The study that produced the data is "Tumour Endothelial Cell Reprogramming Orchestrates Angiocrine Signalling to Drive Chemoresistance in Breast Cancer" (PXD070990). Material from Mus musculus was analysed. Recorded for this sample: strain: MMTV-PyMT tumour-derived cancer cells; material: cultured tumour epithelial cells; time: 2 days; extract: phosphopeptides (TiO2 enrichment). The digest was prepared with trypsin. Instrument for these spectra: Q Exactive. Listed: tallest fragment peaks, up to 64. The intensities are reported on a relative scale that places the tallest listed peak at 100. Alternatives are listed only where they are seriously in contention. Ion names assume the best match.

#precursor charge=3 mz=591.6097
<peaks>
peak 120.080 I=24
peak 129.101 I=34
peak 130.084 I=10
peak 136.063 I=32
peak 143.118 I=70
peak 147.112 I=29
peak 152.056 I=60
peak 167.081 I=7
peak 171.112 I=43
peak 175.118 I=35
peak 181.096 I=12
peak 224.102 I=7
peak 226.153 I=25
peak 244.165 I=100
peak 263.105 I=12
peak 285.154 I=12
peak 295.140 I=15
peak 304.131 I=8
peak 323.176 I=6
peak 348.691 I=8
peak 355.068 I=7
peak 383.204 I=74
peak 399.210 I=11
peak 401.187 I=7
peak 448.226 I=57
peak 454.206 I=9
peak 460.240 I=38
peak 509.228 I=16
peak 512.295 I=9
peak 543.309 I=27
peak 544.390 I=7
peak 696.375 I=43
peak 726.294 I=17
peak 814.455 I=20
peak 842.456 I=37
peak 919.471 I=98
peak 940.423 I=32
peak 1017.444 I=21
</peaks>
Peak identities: 175.118 = y(1)+ | 399.210 = y(3)+ | 512.295 = y(4)+ | 696.375 = y(6)+ | 348.691 = y(6)++ | 1017.444 = y(9)+ | 509.228 = y(9)++ | 171.112 = b(2)+ | 285.154 = b(3)+ | 383.204 = y(7)-H3PO4++ | 919.471 = y(9)-H3PO4+ | 460.240 = y(9)-H3PO4++ | 143.118 = a(2)+ | 304.131 = TMA internal
Ranked matches:
1. AVNPTMAAPGS[Phospho]PSLSHR | very strong, 99%
Modifications: phosphorylation on S11
Mass error: -0.2 ppm
Explained intensity: 45%
Bonds covered: 7 of 16
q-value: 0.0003